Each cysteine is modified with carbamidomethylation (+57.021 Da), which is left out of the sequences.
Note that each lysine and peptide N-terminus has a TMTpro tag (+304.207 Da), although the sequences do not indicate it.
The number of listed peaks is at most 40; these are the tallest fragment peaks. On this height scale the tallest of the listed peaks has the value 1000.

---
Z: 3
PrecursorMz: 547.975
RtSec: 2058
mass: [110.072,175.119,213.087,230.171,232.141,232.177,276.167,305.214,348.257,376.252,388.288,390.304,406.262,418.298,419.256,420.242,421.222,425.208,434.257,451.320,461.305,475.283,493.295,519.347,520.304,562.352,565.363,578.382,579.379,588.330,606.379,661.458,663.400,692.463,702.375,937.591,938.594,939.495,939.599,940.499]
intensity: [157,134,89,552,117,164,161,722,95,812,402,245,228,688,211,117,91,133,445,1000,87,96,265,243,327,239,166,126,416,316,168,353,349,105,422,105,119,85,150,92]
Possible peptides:
1. APDNM(+15.99)TIQK [99%]
PTMs: oxidation on M5
Elemental formula: C58[13C]14H122N14[15N]4O22S
Calculated monoisotopic mass: 1640.9053 Da
Backbone bonds with an ion: 6 of 8
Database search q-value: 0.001
Neutral mass: 1640.903 Da
Residues the ladder does not order: P2-D3, M5-T6
Annotated peaks:
451.32 y1
579.38 y2
692.46 y3
376.25 b1
588.33 b3
702.38 b4
562.35 y2-NH3
348.26 a1
305.21 tag ion

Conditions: The material is from Arabidopsis thaliana. Proteolytic enzyme: trypsin. The fragmentation method was HCD, and the measurements were made on Q Exactive HF.